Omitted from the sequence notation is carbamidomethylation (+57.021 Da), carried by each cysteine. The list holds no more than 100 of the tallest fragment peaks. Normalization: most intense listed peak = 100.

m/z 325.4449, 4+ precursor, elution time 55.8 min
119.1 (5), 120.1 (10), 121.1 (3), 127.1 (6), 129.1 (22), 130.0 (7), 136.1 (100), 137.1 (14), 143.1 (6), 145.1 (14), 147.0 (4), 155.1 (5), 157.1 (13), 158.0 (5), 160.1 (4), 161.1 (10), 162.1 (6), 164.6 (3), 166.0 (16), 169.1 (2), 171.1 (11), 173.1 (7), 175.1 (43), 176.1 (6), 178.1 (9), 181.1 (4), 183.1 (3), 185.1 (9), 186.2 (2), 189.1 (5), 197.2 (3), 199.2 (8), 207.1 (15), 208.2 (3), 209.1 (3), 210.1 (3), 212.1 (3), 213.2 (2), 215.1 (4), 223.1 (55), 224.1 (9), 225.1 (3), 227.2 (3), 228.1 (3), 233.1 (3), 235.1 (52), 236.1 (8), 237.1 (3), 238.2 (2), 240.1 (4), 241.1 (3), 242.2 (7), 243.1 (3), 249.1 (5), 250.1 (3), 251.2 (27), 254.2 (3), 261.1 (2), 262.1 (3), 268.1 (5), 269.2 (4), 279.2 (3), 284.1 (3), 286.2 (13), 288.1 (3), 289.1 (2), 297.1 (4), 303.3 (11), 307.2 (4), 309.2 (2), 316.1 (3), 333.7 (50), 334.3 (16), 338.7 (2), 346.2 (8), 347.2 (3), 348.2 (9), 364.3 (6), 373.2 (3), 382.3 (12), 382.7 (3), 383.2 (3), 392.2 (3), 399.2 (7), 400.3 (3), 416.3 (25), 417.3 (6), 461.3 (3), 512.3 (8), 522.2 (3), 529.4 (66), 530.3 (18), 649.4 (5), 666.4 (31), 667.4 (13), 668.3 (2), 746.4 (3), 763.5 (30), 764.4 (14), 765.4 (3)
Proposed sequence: IATSYPHLLKR
Chance of being right: 99%
Lower-ranked matches: none
Mass error: -0.1 ppm | Explained intensity: 51% | Cleavages seen: 9 of 10 | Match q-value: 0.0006 | Protein: ATP phosphoribosyltransferase (hisG, Q8X8T4) | Protein's organism: Escherichia coli | Measured neutral mass: 1297.750 Da | Order taken from the database: I1-A2
Interpreted peaks: {"136.1": "immonium Y", "157.1": "a2 or y1-H2O", "175.1": "y1", "185.1": "b2", "223.1": "y5³⁺", "286.2": "b3", "303.3": "y2", "333.7": "y5²⁺", "373.2": "b4", "382.3": "y6²⁺", "416.3": "y3", "417.3": "y3+i", "529.4": "y4", "530.3": "y4+i", "666.4": "y5", "667.4": "y5+i", "763.5": "y6", "764.4": "y6+i"}

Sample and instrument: Taxon: Escherichia coli. The study compares the proteome of an ancestral methanol-dependent Escherichia coli strain (BW25113 ΔfrmA ΔtpiA expressing mdh, hps and phi) grown on methanol plus pyruvate with that of an evolved synthetic methylotroph grown on methanol alone. Five biological replicate cultures per strain were harvested at mid-exponential phase and analysed by label-free proteomics. Sample conditions: material: cells. Proteolytic enzyme: trypsin. Instrument for these spectra: Orbitrap Fusion Lumos. Expect fragment mass errors of up to 0.5 m/z.